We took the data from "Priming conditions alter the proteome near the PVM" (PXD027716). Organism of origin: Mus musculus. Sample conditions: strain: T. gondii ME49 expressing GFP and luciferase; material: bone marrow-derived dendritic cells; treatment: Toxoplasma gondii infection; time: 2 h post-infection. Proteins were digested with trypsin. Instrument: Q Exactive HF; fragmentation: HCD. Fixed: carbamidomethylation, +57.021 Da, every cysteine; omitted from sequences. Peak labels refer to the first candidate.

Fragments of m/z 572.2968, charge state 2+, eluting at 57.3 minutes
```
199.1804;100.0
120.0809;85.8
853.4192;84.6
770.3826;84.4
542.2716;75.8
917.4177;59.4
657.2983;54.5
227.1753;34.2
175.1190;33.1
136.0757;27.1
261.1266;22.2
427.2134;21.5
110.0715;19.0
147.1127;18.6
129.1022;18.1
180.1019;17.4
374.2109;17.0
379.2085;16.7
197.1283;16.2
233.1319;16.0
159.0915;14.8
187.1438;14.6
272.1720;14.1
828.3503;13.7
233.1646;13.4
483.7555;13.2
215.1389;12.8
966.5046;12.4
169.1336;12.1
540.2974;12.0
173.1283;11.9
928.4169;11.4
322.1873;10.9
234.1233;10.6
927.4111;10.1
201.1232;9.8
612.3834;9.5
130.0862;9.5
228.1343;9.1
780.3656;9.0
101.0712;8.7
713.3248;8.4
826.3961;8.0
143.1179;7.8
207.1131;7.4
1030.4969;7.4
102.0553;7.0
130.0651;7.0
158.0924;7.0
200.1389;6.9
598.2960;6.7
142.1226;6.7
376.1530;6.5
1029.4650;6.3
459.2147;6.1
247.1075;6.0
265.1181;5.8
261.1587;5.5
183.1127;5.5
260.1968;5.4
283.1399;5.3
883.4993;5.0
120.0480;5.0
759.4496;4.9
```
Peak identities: y1 +R 175.1190 | y2 +F 322.1873 | y3 +G 379.2085 | y4 +Y 542.2716 | y5 +D 657.2983 | y6 +L 770.3826 | y7 +M(+15.99) 917.4177 | y7++ 459.2147 | y8 +L 1030.4969 | b2 +LL 227.1753 | b3 +M(+15.99) 374.2109 | y1-NH3 158.0924 | y7-CH4SO 853.4192 | y7-CH4SO++ 427.2134 | y8-CH4SO 966.5046 | a2 199.1804 | precursor-CH4SO++ 540.2974 | internal LM(+15.99)-CO 233.1319 | internal LM(+15.99) 261.1266 | internal M(+15.99)LD 376.1530 | Imm-F 120.0809 | Imm-Y 136.0757
Interpretation: LLM(+15.99)LDYGFR (very high)
Theoretical neutral mass: 1142.5794 Da
Matched intensity: 66%
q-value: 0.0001
Protein: Interferon-induced very large GTPase 1 (Gvin1, Q80SU7)
Residues: 914-922
Organism: Mus musculus
Residues the ladder does not order: none